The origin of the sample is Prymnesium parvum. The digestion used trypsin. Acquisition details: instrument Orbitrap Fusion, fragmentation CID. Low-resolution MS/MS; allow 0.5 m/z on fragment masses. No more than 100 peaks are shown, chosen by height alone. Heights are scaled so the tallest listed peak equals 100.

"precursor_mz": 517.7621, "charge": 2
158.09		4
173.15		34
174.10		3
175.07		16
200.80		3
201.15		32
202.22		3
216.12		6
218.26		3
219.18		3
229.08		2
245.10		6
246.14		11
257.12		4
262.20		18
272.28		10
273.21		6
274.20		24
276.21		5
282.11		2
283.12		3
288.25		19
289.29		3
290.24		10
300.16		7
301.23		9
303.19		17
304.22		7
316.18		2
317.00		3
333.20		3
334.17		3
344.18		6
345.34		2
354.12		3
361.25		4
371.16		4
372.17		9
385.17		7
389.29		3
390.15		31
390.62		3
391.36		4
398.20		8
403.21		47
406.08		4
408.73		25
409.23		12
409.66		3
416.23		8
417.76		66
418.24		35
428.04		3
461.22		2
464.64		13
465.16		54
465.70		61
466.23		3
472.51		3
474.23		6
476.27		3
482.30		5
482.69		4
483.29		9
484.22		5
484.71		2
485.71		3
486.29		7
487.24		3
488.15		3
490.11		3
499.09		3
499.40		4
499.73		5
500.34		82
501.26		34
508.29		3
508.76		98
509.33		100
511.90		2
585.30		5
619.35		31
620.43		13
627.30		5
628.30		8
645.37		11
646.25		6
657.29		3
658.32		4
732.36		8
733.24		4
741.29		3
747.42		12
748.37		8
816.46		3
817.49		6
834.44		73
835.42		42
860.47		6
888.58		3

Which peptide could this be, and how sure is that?
SLSQTQSGAR [99%]

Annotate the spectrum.
y1-NH3 (158.09), a2 (173.15), y1 (175.07), b2 (201.15), y2 (246.14), b3 (288.25), y6-H2O²⁺ (301.23), y3 (303.19), y4-H2O (372.17), y4 (390.15), b4-H2O (398.20), y8-H2O²⁺ (408.73), b4 (416.23), y8²⁺ (417.76), precursor-H2O²⁺ (508.76), y6 (619.35), y6 13C (620.43), b6-H2O (627.30), b6-NH3 (628.30), b6 (645.37), b6 13C (646.25), b7 (732.36), b7 13C (733.24), y7 (747.42), y8-H2O (816.46), y8 (834.44), y8 13C (835.42), b9 (860.47)

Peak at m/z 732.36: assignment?
What appears at m/z 732.36 is b7, namely the first 7 residues (SLSQTQS), charge 1+.

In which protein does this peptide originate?
Calmodulin (AB1Y20_001329, A0AB34KD48), residues 1691 to 1700.

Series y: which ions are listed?
y1, y2, y3, y4, y6, y7 and y8.

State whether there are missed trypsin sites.
Zero.